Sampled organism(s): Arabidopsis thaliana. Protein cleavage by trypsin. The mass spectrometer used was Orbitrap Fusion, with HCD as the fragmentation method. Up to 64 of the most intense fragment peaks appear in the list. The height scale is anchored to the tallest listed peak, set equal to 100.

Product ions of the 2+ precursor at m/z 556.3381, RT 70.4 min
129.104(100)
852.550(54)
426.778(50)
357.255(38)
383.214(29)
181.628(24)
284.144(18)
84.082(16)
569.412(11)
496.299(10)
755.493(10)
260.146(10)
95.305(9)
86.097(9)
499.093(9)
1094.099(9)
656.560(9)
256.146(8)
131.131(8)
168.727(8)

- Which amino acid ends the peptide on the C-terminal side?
  That is lysine (K).

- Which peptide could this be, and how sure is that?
  MKPWVIPIK (confidence 0.99)

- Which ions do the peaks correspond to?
  357.255,y3
569.412,y5
755.493,y6
852.550,y7
426.778,y7²⁺
260.146,b2
129.104,y1-H2O
256.146,internal PW-CO
284.144,internal PW
383.214,internal PWV
496.299,internal PWVI
84.082,imm. K-NH3
86.097,imm. L/I